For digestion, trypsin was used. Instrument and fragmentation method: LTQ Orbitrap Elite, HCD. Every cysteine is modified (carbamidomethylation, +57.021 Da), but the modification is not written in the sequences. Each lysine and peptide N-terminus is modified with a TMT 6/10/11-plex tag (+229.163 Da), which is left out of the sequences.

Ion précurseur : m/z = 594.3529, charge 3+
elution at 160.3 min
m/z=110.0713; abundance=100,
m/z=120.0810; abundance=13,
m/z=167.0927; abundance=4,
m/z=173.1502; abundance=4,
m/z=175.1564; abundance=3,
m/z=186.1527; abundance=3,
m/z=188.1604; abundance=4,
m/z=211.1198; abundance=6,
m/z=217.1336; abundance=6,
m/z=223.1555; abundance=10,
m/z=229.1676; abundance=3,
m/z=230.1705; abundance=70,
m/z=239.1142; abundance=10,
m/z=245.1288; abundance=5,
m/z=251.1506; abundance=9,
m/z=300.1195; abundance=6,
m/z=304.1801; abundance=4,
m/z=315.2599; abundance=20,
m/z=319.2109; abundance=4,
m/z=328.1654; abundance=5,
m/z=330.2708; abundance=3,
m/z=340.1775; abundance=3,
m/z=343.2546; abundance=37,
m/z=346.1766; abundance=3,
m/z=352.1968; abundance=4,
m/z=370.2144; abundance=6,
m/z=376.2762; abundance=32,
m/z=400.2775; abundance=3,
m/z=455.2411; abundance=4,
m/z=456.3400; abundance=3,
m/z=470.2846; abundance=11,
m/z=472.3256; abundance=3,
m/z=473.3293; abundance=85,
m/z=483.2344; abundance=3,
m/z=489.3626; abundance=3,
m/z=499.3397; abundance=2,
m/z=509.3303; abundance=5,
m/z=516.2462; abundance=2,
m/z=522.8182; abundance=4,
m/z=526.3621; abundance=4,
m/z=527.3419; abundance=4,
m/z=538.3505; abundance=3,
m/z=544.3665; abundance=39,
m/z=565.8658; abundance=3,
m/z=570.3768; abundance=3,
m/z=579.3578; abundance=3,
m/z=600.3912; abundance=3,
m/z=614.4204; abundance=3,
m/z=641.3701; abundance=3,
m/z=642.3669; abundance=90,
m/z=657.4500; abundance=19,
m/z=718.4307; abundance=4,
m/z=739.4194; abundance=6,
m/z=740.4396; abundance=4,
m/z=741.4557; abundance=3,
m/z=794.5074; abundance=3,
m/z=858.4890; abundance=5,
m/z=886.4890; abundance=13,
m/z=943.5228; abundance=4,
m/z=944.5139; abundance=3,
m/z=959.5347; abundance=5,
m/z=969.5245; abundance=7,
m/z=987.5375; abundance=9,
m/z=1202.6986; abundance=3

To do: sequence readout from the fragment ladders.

Given a precursor m/z of 594.3529 and a charge of 3+, the neutral mass equals 1780.037 Da.

Series: y; read from: C-terminus; start: water plus a proton (19.018):
y1 376.2762: +357.2584 = K(+229.16)
y2 473.3293: +97.0531 = P
y3 544.3665: +71.0372 = A
y4 657.4500: +113.0835 = L/I
y5 794.5074: +137.0574 = H
MH+ - last y ion: 986.54 = an unread stretch

b-ion ladder, read starting at the N-terminus, from a single proton (1.007):
b1 343.2546: +342.2473 = L/I with the terminal +229.16
b3 527.3419: +184.0873 = a gap, perhaps P + S
b4 642.3669: +115.0250 = D
b5 739.4194: +97.0525 = P
b6 886.4890: +147.0696 = F
b7 987.5375: +101.0485 = T

Sequence with mass gaps: L<gap 184.0873>DPFTHLAPK. Any L could be I.

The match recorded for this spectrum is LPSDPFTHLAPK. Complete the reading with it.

The gap of 184.0873 is PS, calculated 184.085.
Whole peptide: calculated 1780.029 Da, measured 1780.037.

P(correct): 99%
Identified fragments: {"376.2762": "y1", "473.3293": "y2", "544.3665": "y3", "657.4500": "y4", "794.5074": "y5", "343.2546": "b1", "527.3419": "b3", "642.3669": "b4", "739.4194": "b5", "886.4890": "b6", "987.5375": "b7", "509.3303": "b3-H2O", "969.5245": "b7-H2O", "315.2599": "a1", "499.3397": "a3", "858.4890": "a6", "959.5347": "a7", "211.1198": "int. TH-CO", "217.1336": "int. PF-CO", "223.1555": "int. HL-CO", "239.1142": "int. TH", "245.1288": "int. PF", "251.1506": "int. HL", "300.1195": "int. PSD", "328.1654": "int. PFT-H2O", "346.1766": "int. PFT", "352.1968": "int. THL", "483.2344": "int. PFTH", "110.0713": "H immonium", "120.0810": "F immonium", "230.1705": "whole tag"}